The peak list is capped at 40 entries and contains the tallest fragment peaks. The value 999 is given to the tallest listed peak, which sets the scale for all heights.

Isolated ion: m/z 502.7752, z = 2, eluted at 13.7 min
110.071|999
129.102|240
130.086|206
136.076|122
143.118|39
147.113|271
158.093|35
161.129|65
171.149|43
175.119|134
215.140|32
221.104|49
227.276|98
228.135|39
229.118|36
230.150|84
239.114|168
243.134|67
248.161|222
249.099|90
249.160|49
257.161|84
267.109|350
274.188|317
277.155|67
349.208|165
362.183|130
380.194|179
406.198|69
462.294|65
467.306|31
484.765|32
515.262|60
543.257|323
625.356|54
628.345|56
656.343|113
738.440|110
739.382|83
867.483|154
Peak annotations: y1 = 147.113; y2 = 248.161; y3 = 349.208; y4 = 462.294; y5 = 625.356; y6 = 738.440; y7 = 867.483; b2 = 267.109; b3 = 380.194; b4 = 543.257; b5 = 656.343; y1-H2O = 129.102; y1-NH3 = 130.086; y2-H2O = 230.150; b2-H2O = 249.099; b3-H2O = 362.183; b6-H2O = 739.382; a2 = 239.114; a4 = 515.262; a5 = 628.345; internal-IT = 215.140; internal-EL = 243.134; internal-LY-CO = 249.160; internal-LY = 277.155; internal-ELY = 406.198; immonium H = 110.071; immonium Y = 136.076
Matches:
1. HELYITTK: 99%
Modifications: none
Molecular formula: C46H73N11O14
Theoretical neutral mass: 1003.5338 Da
Precursor mass error: +2.0 ppm
Bonds covered: 7 of 7
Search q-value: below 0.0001
Neutral mass: 1003.536 Da
Order taken from the database: none

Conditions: The digestion used trypsin. Fragmentation = HCD.